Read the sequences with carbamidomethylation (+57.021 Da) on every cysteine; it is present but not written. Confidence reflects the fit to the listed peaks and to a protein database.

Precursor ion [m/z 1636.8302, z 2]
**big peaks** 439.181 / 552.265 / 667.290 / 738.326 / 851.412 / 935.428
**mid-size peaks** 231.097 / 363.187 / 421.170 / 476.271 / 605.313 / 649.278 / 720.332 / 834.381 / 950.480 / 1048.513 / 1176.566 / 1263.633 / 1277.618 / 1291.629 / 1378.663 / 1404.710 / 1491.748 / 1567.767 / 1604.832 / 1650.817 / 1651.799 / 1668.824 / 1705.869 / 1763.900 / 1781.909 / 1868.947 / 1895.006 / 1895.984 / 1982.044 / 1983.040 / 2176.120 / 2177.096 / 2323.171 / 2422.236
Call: [-17.0265]-QPTELDALVFGHLYTILTTQLTNDELSEK - 0.99
Monoisotopic mass: 3271.6500 Da; Share of listed intensity explained: 96%; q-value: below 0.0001; From protein: Metaxin-2 (MTX2, O75431); Position in protein: 207-235; Organism: Homo sapiens; Measured neutral mass: 3271.646 Da; Order taken from the database: Q1-E4, G11-H12, S27-K29
Assignments:
738.326  b_7+
667.290  b_6+
439.181  b_4+
552.265  b_5+
851.412  b_8+
935.428  y_8+
363.187  y_3+
605.313  y_5+
1491.748  y_13+
1378.663  y_12+
720.332  y_6+
1291.629  b_12+
231.097  int. TE
1048.513  y_9+
476.271  y_4+
1277.618  y_11+
834.381  y_7+
1404.710  b_13+
1868.947  y_16+
1895.006  b_17+
1567.767  b_14+
950.480  b_9+
649.278  b_6-H2O+
2323.171  y_20+
1705.869  y_15+
1763.900  b_16-H2O+
2176.120  y_19+
1983.040  y_17+ 13C
1650.817  b_15-H2O+
421.170  b_4-H2O+
1604.832  y_14+
1263.633  a_12+
2422.236  y_21+
1781.909  b_16+
1176.566  y_10+
1982.044  y_17+
1668.824  b_15+
1651.799  b_15-NH3+

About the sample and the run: The study's record names Caenorhabditis elegans and Homo sapiens. Protease used: trypsin. The peptide ions were fragmented by HCD; the mass spectrometer was Q Exactive HF.